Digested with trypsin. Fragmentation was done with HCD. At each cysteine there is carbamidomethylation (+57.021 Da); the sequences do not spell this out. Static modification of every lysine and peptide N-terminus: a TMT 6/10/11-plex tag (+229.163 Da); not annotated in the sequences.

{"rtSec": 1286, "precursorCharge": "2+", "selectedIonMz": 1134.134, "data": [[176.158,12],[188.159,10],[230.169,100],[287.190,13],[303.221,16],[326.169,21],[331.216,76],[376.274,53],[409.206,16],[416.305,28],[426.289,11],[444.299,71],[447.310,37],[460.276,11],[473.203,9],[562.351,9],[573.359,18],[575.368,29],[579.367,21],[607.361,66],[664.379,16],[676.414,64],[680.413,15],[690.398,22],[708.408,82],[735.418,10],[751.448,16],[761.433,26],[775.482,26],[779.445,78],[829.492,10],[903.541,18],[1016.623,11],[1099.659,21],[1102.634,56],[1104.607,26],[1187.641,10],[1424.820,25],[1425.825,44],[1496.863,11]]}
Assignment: TIYTAPLDM(ox)LQVTQAK
Match confidence: 0.50
Competing matches: TIYTAPLDM(ox)IQVTQAK, 0.50
Neutral mass: 2266.253 Da
Peak identities for the leading candidate:
376.27,y1
447.31,y2
575.37,y3
676.41,y4
775.48,y5
903.54,y6
1016.62,y7
331.22,b1
444.30,b2
607.36,b3
708.41,b4
779.45,b5
1104.61,b8
1099.66,y8-CH4SO
1424.82,y11-CH4SO
426.29,b2-H2O
690.40,b4-H2O
761.43,b5-H2O
1187.64,b9-CH4SO
303.22,a1
416.31,a2
579.37,a3
680.41,a4
751.45,a5
326.17,int. PLD
473.20,int. PLDM(ox)
230.17,cleaved tag
1425.83,y11-CH4SO 13C